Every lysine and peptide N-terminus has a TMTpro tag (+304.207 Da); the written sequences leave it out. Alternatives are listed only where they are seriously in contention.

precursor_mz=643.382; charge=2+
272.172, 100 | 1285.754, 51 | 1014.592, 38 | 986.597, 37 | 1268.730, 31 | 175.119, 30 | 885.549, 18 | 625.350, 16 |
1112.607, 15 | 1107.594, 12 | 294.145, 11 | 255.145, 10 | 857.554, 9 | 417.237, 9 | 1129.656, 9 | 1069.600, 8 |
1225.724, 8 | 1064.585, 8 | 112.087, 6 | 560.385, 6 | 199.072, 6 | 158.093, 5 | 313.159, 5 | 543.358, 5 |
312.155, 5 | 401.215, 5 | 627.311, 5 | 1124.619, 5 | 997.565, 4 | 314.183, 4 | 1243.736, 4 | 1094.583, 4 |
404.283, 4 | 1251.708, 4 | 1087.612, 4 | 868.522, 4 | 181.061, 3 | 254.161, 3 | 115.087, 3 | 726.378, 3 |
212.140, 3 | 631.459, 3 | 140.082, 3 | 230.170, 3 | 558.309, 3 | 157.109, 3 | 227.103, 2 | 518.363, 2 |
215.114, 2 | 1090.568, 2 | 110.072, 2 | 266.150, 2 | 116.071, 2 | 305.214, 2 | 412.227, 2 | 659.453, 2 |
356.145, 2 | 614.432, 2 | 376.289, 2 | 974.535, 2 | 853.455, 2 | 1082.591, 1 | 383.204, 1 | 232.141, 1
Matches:
1. VRVPEEPR (prob. 99%)
PTMs: only the fixed ones; Formula: C50[13C]7H97N15[15N]2O16; Explained intensity: 63%; From protein: Titin (TTN, Q8WZ42); Position in protein: 11409-11416; Protein's organism: Homo sapiens; Observed mass: 1284.749 Da; Order taken from the database: P4-E5
Fragment matches:
| m/z | ion |
|---|---|
| 112.087 | R-NH3 immonium |
| 157.109 | y1-H2O |
| 158.093 | y1-NH3 |
| 175.119 | y1 |
| 227.103 | internal PE |
| 254.161 | y2-H2O |
| 255.145 | y2-NH3 |
| 272.172 | y2 |
| 305.214 | whole tag |
| 356.145 | internal PEE |
| 376.289 | a1 |
| 383.204 | y3-H2O |
| 401.215 | y3 |
| 404.283 | b1 |
| 543.358 | b2-NH3 |
| 560.385 | b2 |
| 627.311 | y5 |
| 631.459 | a3 |
| 659.453 | b3 |
| 726.378 | y6 |
| 857.554 | a5 |
| 868.522 | b5-NH3 |
| 885.549 | b5 |
| 986.597 | a6 |
| 997.565 | b6-NH3 |
| 1014.592 | b6 |
| 1285.754 | prec |

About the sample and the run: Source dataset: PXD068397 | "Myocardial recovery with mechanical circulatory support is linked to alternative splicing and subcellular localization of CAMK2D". Sample: Homo sapiens. Heart tissue reduced/alkylated (TCEP, chloroacetamide), SP3 Lys-C/trypsin digestion, TiO2 then Fe-NTA phosphopeptide enrichment, TMTpro labelling, high-pH reversed-phase fractionation into 12 fractions, nanoLC C18 on Q Exactive HF-X, DDA top15 HCD. Digestion was done with trypsin. Instrument of acquisition: Q Exactive HF-X. Where isotope peaks gave a fragment's charge, it was converted to its singly charged m/z.